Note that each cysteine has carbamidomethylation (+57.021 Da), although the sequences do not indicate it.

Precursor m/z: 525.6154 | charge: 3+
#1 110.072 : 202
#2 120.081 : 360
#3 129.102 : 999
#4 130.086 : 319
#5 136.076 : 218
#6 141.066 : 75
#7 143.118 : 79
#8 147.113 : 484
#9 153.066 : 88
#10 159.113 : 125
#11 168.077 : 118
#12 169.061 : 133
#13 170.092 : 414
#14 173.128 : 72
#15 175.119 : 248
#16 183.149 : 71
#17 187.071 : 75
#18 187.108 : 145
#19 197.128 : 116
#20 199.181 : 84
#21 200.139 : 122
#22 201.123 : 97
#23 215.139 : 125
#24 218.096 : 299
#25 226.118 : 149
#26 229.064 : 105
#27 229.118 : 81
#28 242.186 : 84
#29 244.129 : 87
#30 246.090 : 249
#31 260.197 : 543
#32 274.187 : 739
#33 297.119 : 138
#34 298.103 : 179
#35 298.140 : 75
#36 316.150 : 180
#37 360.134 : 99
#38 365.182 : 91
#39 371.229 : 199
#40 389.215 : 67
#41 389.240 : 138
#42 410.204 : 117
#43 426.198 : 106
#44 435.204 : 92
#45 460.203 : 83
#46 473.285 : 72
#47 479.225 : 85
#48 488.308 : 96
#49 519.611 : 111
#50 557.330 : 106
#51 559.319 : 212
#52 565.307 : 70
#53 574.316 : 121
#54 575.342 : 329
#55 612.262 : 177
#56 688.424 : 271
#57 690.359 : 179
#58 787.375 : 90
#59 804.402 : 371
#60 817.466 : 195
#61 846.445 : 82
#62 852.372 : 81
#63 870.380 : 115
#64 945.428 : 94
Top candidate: QGELSDKELSVELK (confidence 0.99)
Calculated monoisotopic mass: 1573.8199 Da
Backbone bonds with an ion: 9 of 13
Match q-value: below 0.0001
Organism: Aliivibrio salmonicida
Neutral mass: 1573.824 Da
Fragment assignments:
147.113  y1
260.197  y2
389.240  y3
488.308  y4
575.342  y5
688.424  y6
817.466  y7
473.285  y8++
574.316  y10++
129.102  y1-H2O
130.086  y1-NH3
242.186  y2-H2O
371.229  y3-H2O
557.330  y5-H2O
565.307  y10-H2O++
168.077  b2-H2O
169.061  b2-NH3
297.119  b3-H2O
298.103  b3-NH3
410.204  b4-H2O
612.262  b6-H2O
870.380  b8-NH3
435.204  b8-H2O++
519.611  p-H2O+++
298.140  int(LSD-H2O)
316.150  int(LSD)
460.203  int(SDKE)
Probably mixed in: NMNMGIDVR (2+), giving y1 175.119, b2 246.090, y2 274.187, b3 360.134, y3 389.215, y5 559.319, y6 690.359, y7 804.402

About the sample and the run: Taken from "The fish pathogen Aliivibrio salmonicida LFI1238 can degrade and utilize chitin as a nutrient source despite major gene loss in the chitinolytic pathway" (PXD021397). The origin of the sample is Aliivibrio salmonicida LFI1238. Recorded for this sample: strain: LFI1238; medium: minimal medium with 1% beta-chitin as sole carbon source; time: mid-exponential phase. Proteins were digested with trypsin. The instrument was Q Exactive, and the fragmentation method was HCD.